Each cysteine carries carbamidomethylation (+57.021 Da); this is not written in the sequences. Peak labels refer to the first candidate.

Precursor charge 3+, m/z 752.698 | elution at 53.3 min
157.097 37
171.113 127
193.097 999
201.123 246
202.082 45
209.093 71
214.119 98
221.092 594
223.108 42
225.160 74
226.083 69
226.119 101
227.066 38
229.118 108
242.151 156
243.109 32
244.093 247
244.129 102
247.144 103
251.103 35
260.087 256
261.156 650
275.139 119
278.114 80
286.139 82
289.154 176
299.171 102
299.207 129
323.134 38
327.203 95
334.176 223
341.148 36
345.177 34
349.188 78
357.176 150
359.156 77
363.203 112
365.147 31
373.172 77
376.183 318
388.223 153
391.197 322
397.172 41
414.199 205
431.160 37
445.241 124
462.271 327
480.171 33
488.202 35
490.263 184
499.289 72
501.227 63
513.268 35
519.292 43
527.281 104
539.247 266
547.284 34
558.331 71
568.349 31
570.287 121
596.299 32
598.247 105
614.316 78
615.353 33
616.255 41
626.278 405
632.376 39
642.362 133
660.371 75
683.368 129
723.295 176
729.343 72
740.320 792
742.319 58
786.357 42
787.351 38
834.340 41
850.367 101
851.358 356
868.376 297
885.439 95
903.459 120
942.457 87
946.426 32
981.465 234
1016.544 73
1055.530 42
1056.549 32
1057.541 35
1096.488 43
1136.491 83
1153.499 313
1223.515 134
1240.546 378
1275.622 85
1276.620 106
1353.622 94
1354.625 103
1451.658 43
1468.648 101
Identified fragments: 261.156 (y(2)) | 376.183 (y(3)) | 539.247 (y(4)) | 626.278 (y(5)) | 740.320 (y(6)) | 868.376 (y(7)) | 981.465 (y(8)) | 1096.488 (y(9)) | 1153.499 (y(10)) | 1240.546 (y(11)) | 1353.622 (y(12)) | 1468.648 (y(13)) | 221.092 (b(2)) | 334.176 (b(3)) | 391.197 (b(4)) | 490.263 (b(5)) | 547.284 (b(6)) | 660.371 (b(7)) | 903.459 (b(9)) | 1016.544 (b(10)) | 1275.622 (b(13)) | 244.129 (y(2)-17) | 359.156 (y(3)-17) | 723.295 (y(6)-17) | 850.367 (y(7)-18) | 851.358 (y(7)-17) | 1136.491 (y(10)-17) | 1223.515 (y(11)-17) | 642.362 (b(7)-18) | 885.439 (b(9)-18) | 193.097 (a(2)) | 363.203 (a(4)) | 462.271 (a(5)) | 519.292 (a(6)) | 632.376 (a(7)) | 157.097 (internal-GV) | 171.113 (internal-LG) | 201.123 (internal-LS) | 202.082 (internal-NS) | 214.119 (internal-GVG) | 223.108 (internal-SY-28) | 229.118 (internal-DL) | 242.151 (internal-LQ) | 243.109 (internal-QN) | 244.093 (internal-QD) | 251.103 (internal-SY) | 260.087 (internal-SGD) | 286.139 (internal-GDL) | 299.171 (internal-GLQ) | 327.203 (internal-LGVG) | 357.176 (internal-LQD) | 365.147 (internal-NSY) | 373.172 (internal-DLSG) | 414.199 (internal-GLQD) | 480.171 (internal-NSYD) | 1276.620 (b(13) 13C) | 1354.625 (y(12) 13C)
Suggested sequence: GYLGVGLQDLSGDLQNSYDNK (high)
Monoisotopic mass: 2255.0706 Da; Bond coverage: 18 of 20; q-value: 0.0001

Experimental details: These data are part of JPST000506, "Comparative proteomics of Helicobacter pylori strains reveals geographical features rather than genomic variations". Digestion of the proteins employed trypsin.